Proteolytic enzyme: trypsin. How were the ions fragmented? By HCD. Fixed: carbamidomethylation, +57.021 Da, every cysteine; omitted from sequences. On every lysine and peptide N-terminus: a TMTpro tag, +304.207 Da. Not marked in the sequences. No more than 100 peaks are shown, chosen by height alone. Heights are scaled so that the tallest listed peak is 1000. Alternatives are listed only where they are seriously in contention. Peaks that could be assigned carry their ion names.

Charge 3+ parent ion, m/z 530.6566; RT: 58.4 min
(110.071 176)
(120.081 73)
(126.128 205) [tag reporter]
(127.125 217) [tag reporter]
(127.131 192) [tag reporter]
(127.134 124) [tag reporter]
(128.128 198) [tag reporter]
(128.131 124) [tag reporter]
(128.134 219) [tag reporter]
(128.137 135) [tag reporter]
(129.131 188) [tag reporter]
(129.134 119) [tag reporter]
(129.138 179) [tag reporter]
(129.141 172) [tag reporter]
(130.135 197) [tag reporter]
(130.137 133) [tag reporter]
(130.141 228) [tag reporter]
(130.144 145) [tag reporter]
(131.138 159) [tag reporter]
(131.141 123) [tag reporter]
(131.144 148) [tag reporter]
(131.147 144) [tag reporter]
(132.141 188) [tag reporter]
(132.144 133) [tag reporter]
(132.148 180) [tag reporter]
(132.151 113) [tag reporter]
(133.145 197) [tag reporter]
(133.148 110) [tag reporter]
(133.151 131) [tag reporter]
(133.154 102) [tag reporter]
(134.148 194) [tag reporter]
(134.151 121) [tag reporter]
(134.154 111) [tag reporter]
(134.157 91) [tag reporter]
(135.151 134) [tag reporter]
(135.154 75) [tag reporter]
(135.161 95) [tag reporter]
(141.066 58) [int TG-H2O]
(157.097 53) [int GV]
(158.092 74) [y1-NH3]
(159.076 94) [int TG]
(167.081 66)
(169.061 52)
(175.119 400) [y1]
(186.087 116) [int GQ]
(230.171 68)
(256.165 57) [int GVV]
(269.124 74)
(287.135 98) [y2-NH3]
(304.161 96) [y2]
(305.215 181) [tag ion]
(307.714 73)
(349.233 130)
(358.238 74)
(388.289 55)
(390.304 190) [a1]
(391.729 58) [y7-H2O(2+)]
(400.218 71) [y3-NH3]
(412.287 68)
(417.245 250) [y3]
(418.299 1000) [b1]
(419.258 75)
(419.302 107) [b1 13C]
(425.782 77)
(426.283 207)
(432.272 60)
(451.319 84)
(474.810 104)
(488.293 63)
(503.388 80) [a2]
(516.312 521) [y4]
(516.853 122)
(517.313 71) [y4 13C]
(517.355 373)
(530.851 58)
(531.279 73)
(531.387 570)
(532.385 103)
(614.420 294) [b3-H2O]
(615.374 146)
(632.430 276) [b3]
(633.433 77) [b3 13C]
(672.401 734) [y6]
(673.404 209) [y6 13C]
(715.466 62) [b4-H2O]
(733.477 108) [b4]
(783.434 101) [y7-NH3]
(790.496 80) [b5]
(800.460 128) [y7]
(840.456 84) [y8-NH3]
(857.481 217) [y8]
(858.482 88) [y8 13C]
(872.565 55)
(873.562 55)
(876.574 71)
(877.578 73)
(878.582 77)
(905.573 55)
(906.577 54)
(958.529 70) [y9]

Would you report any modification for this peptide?
Modifications to report: none.

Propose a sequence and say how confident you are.
LLTTGQGVVLER, 99%

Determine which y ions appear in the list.
y1, y2, y3, y4, y6, y7, y8 and y9.